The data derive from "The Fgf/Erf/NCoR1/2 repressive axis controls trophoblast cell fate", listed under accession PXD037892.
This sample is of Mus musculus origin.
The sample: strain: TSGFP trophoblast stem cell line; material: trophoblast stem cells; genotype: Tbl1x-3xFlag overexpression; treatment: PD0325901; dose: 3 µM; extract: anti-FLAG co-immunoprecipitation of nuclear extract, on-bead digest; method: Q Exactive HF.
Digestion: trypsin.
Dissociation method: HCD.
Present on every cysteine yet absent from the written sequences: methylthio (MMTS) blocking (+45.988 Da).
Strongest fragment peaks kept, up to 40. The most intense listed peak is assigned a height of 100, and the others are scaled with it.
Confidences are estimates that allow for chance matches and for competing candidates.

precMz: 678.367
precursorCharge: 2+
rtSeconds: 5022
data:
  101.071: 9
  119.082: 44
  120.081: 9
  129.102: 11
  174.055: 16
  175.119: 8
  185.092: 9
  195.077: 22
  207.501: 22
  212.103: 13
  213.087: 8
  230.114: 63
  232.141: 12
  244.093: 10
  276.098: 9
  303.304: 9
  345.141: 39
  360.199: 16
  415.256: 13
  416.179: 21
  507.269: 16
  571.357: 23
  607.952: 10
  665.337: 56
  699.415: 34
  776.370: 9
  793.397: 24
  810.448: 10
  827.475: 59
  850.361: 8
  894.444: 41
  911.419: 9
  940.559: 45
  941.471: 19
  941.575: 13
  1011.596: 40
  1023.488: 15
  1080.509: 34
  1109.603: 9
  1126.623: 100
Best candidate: TQDALQQRPSVL
Assignment confidence: 99%
PTMs: none
Chemical formula: C57H98N18O20
Monoisotopic mass: 1354.7205 Da
Protein match: Nuclear receptor corepressor 2 (Ncor2, Q9WU42)
Protein positions: 1822-1833
Neutral mass: 1354.719 Da
Termini: one end was not made by the enzyme
Marked peaks:
101.071  Imm-Q
185.092  int PS
212.103  b2-H2O
213.087  b2-NH3
230.114  b2
244.093  int QD
345.141  b3
415.256  y4
416.179  b4
571.357  y5
699.415  y6
810.448  y7-NH3
827.475  y7
940.559  y8
1011.596  y9
1109.603  y10-NH3
1126.623  y10